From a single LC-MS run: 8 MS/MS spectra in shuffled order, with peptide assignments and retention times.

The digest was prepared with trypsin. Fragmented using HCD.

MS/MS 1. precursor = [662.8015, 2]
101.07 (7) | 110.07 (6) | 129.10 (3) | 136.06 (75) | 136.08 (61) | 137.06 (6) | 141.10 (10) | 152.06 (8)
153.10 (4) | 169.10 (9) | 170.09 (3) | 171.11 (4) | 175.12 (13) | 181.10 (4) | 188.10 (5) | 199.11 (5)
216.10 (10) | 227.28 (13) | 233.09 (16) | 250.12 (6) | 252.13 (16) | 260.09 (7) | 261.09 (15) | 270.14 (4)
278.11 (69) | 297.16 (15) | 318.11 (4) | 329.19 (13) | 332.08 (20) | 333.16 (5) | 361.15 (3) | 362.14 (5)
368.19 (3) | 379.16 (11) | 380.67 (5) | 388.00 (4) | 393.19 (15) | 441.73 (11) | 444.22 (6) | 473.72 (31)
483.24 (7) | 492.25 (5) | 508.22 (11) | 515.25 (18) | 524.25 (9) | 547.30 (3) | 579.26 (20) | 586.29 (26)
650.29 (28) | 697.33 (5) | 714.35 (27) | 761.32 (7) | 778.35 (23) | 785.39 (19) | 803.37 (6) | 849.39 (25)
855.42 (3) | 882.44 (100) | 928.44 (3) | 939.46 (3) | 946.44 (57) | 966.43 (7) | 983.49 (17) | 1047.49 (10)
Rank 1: YNTPAQAADAM[Oxidation]R
Assignment confidence: very high
Annotated peaks: {"imm. Q": 101.07, "imm. Y": 136.08, "int. PA-CO": 141.10, "int. PA": 169.10, "int. TP-CO": 171.11, "y1": 175.12, "int. TP-H2O": 181.10, "int. NT-CO": 188.10, "int. TP": 199.11, "int. NT": 216.10, "a2": 250.12, "int. TPA-H2O": 252.13, "b2-NH3": 261.09, "int. TPA": 270.14, "b2": 278.11, "int. PAQ": 297.16, "y3-CH4SO": 329.19, "b3-H2O": 361.15, "b3-NH3": 362.14, "int. PAQA": 368.19, "b3": 379.16, "y7-H2O^2": 380.67, "y3": 393.19, "y9-CH4SO^2": 441.73, "y4-CH4SO": 444.22, "y9^2": 473.72, "y10-CH4SO^2": 492.25, "y4": 508.22, "y5-CH4SO": 515.25, "y10^2": 524.25, "y5": 579.26, "y6-CH4SO": 586.29, "y6": 650.29, "y7-CH4SO": 714.35, "y7-NH3": 761.32, "y7": 778.35, "y8-CH4SO": 785.39, "y8": 849.39, "y9-CH4SO": 882.44, "y9-H2O": 928.44, "y9": 946.44, "y10-CH4SO": 983.49, "y10": 1047.49}
tR = 11.0 min

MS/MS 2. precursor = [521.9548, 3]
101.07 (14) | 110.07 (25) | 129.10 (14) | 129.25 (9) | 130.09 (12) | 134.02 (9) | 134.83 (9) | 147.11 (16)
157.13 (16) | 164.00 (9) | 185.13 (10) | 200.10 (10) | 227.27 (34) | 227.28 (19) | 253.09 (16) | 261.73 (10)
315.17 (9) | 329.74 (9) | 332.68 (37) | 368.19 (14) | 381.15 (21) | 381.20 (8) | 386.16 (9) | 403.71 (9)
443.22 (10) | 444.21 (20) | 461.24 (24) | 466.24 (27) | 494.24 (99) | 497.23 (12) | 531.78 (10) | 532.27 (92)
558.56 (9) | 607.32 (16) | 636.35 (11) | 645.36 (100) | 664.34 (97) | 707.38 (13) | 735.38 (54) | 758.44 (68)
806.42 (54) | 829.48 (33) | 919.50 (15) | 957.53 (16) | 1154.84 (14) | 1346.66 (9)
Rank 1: HDAGLLGAALLAQGEK
Assignment confidence: very high
Annotated peaks: {"imm. Q": 101.07, "imm. H": 110.07, "y1-H2O": 129.10, "y1-NH3": 130.09, "y1": 147.11, "int. AL-CO": 157.13, "int. AL": 185.13, "int. AQ": 200.10, "b2": 253.09, "y3-H2O": 315.17, "b7^2": 332.68, "b8^2": 368.19, "b4": 381.15, "int. AQGE": 386.16, "b9^2": 403.71, "y4-H2O": 443.22, "y4-NH3": 444.21, "y4": 461.24, "a5": 466.24, "b5": 494.24, "y5": 532.27, "b6": 607.32, "b14-NH3^2": 636.35, "y6": 645.36, "b7": 664.34, "a8": 707.38, "b8": 735.38, "y7": 758.44, "b9": 806.42, "y8": 829.48, "b10": 919.50}
tR = 44.6 min

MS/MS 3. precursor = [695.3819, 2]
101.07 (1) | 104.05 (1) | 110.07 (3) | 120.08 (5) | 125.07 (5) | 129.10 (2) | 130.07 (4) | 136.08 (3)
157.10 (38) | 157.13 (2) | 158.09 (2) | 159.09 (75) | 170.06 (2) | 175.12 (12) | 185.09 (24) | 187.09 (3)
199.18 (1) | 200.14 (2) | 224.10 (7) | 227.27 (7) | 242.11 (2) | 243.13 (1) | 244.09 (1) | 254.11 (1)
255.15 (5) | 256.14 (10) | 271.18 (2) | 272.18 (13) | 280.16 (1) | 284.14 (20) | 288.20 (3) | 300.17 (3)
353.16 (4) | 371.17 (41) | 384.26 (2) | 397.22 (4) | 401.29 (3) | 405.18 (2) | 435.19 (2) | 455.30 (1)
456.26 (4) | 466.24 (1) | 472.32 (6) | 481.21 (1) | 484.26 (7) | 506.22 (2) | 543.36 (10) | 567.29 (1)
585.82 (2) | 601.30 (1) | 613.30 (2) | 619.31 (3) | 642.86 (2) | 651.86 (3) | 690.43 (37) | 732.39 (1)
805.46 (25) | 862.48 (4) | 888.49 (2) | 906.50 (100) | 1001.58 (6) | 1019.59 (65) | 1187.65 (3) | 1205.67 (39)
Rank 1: SPWLTDFAALLR
Assignment confidence: very high
Annotated peaks: {"imm. F": 120.08, "a2": 157.10, "y1-NH3": 158.09, "imm. W": 159.09, "y1": 175.12, "b2": 185.09, "int. PW-CO": 256.14, "y2-NH3": 271.18, "int. WL-CO": 272.18, "int. PW": 284.14, "y2": 288.20, "int. WL": 300.17, "b3-H2O": 353.16, "b3": 371.17, "y3-NH3": 384.26, "int. PWL": 397.22, "y3": 401.29, "int. DFAA": 405.18, "int. TDFA": 435.19, "y4-NH3": 455.30, "a4": 456.26, "b4-H2O": 466.24, "y4": 472.32, "b4": 484.26, "y5": 543.36, "b5-H2O": 567.29, "int. PWLTD": 613.30, "y11-H2O^2": 642.86, "y11^2": 651.86, "y6": 690.43, "y7": 805.46, "y8-H2O": 888.49, "y8": 906.50, "y9-H2O": 1001.58, "y9": 1019.59, "y10-H2O": 1187.65, "y10": 1205.67}
tR = 80.8 min

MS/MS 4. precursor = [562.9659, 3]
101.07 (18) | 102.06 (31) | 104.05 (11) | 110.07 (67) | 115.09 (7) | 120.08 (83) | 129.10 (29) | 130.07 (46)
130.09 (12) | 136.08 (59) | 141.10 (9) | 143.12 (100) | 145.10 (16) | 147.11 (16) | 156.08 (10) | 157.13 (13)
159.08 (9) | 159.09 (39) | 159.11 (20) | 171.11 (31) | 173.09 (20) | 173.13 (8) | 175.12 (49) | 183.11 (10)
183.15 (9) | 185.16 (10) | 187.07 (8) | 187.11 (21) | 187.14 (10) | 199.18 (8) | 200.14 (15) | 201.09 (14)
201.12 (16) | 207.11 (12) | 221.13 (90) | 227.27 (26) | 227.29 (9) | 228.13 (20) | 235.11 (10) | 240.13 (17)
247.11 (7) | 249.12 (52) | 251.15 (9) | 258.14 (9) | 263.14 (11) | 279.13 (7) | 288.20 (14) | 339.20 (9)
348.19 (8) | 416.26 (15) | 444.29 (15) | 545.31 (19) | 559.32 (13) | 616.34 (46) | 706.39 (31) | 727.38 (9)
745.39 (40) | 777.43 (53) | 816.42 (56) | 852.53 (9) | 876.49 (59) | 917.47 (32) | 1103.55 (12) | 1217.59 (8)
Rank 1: GLSVLNWTAEAEQLR
Assignment confidence: very high
Annotated peaks: {"imm. Q": 101.07, "imm. E": 102.06, "a2": 143.12, "imm. W": 159.09, "b2": 171.11, "y1": 175.12, "b3-H2O": 240.13, "b3": 258.14, "y2": 288.20, "b4-H2O": 339.20, "y3": 416.26, "y4": 545.31, "y5": 616.34, "y6-H2O": 727.38, "y6": 745.39, "y7": 816.42, "y8": 917.47, "y9": 1103.55, "y10": 1217.59}
tR = 65.5 min

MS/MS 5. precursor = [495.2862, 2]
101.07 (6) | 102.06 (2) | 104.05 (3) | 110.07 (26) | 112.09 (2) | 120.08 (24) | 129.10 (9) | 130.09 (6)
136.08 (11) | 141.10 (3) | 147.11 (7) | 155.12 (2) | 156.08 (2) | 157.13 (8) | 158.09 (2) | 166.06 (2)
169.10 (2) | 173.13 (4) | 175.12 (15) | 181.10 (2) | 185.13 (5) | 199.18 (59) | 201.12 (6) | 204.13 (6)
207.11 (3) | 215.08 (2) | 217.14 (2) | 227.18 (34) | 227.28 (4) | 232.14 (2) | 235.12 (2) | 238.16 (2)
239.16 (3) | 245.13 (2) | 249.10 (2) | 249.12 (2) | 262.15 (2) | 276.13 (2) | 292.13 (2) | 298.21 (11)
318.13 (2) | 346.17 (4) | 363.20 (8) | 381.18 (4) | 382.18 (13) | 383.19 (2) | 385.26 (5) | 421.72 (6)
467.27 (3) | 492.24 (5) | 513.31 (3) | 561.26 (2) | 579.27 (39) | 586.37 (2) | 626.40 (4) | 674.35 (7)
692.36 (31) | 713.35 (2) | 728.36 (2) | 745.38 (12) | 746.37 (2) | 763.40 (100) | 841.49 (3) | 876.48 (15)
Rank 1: LLALSETSR
Assignment confidence: very high
Annotated peaks: {"imm. E": 102.06, "imm. R-NH3": 112.09, "int. LA-CO": 157.13, "y1-NH3": 158.09, "int. LS-CO": 173.13, "y1": 175.12, "int. LA": 185.13, "a2": 199.18, "int. LS": 201.12, "b2": 227.18, "y2-NH3": 245.13, "y2": 262.15, "b3": 298.21, "int. SET": 318.13, "y3-NH3": 346.17, "y3": 363.20, "y4": 492.24, "y5-H2O": 561.26, "y5": 579.27, "y6-H2O": 674.35, "y6": 692.36, "y7-H2O": 745.38, "y7-NH3": 746.37, "y7": 763.40, "y8": 876.48}
tR = 22.7 min

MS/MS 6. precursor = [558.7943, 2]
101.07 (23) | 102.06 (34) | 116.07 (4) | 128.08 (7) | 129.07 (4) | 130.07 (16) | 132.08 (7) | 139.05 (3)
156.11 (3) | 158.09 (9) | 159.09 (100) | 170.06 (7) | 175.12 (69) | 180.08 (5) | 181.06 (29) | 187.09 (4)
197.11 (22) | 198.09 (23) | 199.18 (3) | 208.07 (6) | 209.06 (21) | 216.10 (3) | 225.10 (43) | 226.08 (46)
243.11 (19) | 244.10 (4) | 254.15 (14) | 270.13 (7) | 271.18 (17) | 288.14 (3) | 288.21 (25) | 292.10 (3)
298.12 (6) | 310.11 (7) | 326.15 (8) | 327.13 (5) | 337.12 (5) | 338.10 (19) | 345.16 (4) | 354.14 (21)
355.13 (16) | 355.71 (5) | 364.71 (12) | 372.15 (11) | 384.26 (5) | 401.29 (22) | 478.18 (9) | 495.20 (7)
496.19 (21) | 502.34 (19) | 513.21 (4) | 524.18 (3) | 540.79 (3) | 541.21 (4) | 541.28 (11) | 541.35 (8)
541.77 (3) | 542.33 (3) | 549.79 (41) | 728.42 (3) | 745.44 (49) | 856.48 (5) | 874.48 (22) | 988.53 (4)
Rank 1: QNEWGTLLR
Assignment confidence: very high
Annotated peaks: {"a1": 101.07, "imm. E": 102.06, "y1-NH3": 158.09, "imm. W": 159.09, "y1": 175.12, "int. NE-CO": 216.10, "b2-H2O": 225.10, "b2-NH3": 226.08, "b2": 243.11, "int. NE": 244.10, "y2-NH3": 271.18, "y2": 288.21, "int. WGT": 345.16, "b3-H2O": 354.14, "b3-NH3": 355.13, "y6-NH3^2": 364.71, "b3": 372.15, "y3-NH3": 384.26, "y3": 401.29, "y4": 502.34, "b4-NH3": 541.21, "y5-H2O": 541.35, "y5-NH3": 542.33, "parent-H2O^2": 549.79, "y6-NH3": 728.42, "y6": 745.44, "y7-H2O": 856.48, "y7": 874.48, "y8": 988.53}
tR = 37.6 min

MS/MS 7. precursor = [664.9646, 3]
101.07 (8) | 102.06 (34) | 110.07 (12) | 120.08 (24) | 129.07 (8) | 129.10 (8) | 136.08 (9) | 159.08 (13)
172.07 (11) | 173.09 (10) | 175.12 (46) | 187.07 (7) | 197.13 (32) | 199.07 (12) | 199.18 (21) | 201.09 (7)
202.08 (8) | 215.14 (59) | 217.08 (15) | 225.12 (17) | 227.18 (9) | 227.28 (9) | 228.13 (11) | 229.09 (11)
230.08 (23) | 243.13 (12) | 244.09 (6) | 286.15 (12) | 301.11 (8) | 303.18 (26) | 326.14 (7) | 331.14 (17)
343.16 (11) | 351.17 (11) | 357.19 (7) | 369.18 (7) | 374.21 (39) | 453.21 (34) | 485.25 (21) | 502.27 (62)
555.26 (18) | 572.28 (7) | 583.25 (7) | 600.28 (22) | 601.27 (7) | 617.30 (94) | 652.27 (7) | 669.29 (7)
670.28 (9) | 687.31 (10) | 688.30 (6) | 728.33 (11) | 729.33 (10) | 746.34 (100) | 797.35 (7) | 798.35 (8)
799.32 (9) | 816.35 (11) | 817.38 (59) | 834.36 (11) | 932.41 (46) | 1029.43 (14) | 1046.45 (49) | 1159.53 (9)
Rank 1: EIGNGFSELNDAEDQAQR
Assignment confidence: high
Annotated peaks: {"imm. Q": 101.07, "a1": 102.06, "imm. F": 120.08, "int. DA-CO": 159.08, "int. GN": 172.07, "int. AE-CO": 173.09, "y1": 175.12, "int. DA": 187.07, "int. SE-H2O": 199.07, "int. AE": 201.09, "int. ND-CO": 202.08, "a2": 215.14, "int. SE": 217.08, "b2-H2O": 225.12, "int. LN": 228.13, "int. GNG": 229.09, "int. ND": 230.08, "b2": 243.13, "int. DQ": 244.09, "y2-NH3": 286.15, "int. NDA": 301.11, "y2": 303.18, "int. LND": 343.16, "y3-NH3": 357.19, "y3": 374.21, "b5-H2O": 453.21, "y4-NH3": 485.25, "y4": 502.27, "b6-H2O": 600.28, "y5": 617.30, "b7-H2O": 687.31, "y6-H2O": 728.33, "y6": 746.34, "b8-H2O": 816.35, "y7": 817.38, "b8": 834.36, "y8": 932.41, "y9-NH3": 1029.43, "y9": 1046.45, "y10": 1159.53}
tR = 38.7 min

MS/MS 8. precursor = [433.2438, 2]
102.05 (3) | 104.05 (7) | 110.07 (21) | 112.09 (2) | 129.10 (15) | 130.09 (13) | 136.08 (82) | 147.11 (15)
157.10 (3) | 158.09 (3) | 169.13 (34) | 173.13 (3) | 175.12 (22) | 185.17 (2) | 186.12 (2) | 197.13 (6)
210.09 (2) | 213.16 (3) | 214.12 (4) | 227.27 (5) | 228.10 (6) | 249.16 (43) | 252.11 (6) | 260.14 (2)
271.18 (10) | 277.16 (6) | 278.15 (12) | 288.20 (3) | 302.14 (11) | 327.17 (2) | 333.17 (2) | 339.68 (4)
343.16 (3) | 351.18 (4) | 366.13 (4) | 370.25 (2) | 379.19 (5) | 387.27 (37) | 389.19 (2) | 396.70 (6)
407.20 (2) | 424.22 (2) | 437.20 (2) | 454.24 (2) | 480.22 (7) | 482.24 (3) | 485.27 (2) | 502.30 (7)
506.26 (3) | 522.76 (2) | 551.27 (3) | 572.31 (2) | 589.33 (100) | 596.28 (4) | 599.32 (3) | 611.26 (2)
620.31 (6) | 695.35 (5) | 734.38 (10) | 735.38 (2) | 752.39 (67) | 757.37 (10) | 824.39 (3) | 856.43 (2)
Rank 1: IYSDVLR
Assignment confidence: very high
Annotated peaks: {"imm. R-NH3": 112.09, "imm. Y": 136.08, "y1-NH3": 158.09, "y1": 175.12, "int. VL-CO": 185.17, "int. VL": 213.16, "a2": 249.16, "y2-NH3": 271.18, "b2": 277.16, "y2": 288.20, "int. SDV": 302.14, "int. YSD": 366.13, "y3-NH3": 370.25, "y3": 387.27, "y4-NH3": 485.27, "y4": 502.30, "y5-NH3": 572.31, "y5": 589.33, "y6-H2O": 734.38, "y6": 752.39}
tR = 21.4 min